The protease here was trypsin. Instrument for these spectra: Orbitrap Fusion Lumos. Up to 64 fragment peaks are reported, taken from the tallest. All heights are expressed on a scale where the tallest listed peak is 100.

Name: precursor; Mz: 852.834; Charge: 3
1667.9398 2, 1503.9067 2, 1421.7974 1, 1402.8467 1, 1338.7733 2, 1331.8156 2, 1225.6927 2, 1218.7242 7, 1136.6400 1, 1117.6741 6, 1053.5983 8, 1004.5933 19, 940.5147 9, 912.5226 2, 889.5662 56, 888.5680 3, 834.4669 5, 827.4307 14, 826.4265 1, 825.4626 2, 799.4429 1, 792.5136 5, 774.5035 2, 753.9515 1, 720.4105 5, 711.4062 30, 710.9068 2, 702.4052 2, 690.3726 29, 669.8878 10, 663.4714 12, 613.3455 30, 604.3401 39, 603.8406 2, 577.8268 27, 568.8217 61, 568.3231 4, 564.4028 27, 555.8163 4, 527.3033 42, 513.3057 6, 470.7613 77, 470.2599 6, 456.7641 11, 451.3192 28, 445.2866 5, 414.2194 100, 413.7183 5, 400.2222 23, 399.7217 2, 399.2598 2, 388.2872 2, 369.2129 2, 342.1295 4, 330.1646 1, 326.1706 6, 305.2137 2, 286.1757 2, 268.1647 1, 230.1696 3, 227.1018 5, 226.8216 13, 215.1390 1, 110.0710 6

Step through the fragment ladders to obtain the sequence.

Precursor neutral mass is 2555.480 Da (m/z 852.834, charge state 3+).

y series (read from the C-terminus; start 19.018, water plus a proton):
y1 451.3192: +432.3014 = K(+304.21)
y2 564.4028: +113.0836 = L/I
y3 663.4714: +99.0686 = V
y4 792.5136: +129.0422 = E
y5 889.5662: +97.0526 = P
y6 1004.5933: +115.0271 = D
y7 1117.6741: +113.0808 = L/I
y8 1218.7242: +101.0501 = T
y9 1331.8156: +113.0914 = L/I
y10 1402.8467: +71.0311 = A
MH+ - last y ion: 1153.64 = a gap, not read here

From a start of one proton (1.007), the b ions read from the N-terminal end:
b? 690.3726: +689.3653 = a gap, not read here
b? 827.4307: +137.0581 = H
b? 940.5147: +113.0840 = L/I
b? 1053.5983: +113.0836 = L/I
b? 1225.6927: +172.0944 = a gap, perhaps A + T
b? 1338.7733: +113.0806 = L/I
b? 1667.9398: +329.1665 = a gap, not read here

From b 1053.5983, y 1402.8467 and the neutral mass: 101.05 = T

That gives [689.3653 Da]HLLTALTLDPEVLK[TMTpro]; these steps do not settle the rest. L stands for leucine or isoleucine, which have the same mass.

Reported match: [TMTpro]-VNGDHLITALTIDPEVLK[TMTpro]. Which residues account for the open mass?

Gap 689.3653 -> [TMTpro]-VNGD (689.367)
Peptide mass: 2555.482 Da (calculated).

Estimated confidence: high
Assigned peaks: {"451.3192": "y1", "564.4028": "y2", "663.4714": "y3", "792.5136": "y4", "889.5662": "y5", "445.2866": "y5(2+)", "1004.5933": "y6", "1117.6741": "y7", "1218.7242": "y8", "1331.8156": "y9", "1402.8467": "y10", "690.3726": "b4", "827.4307": "b5", "414.2194": "b5(2+)", "940.5147": "b6", "470.7613": "b6(2+)", "1053.5983": "b7", "527.3033": "b7(2+)", "577.8268": "b8(2+)", "1225.6927": "b9", "613.3455": "b9(2+)", "1338.7733": "b10", "669.8878": "b10(2+)", "720.4105": "b11(2+)", "1667.9398": "b13", "834.4669": "b13(2+)", "774.5035": "y4-H2O", "1136.6400": "b8-H2O", "568.8217": "b8-H2O(2+)", "604.3401": "b9-H2O(2+)", "1421.7974": "b11-H2O", "711.4062": "b11-H2O(2+)", "825.4626": "b13-H2O(2+)", "912.5226": "a6", "215.1390": "IT internal", "227.1018": "PE internal", "268.1647": "ITA-H2O internal", "286.1757": "ITA internal", "326.1706": "IDP internal", "330.1646": "TID internal", "342.1295": "DPE internal", "399.2598": "LITA internal", "110.0710": "Imm-H", "305.2137": "intact tag"}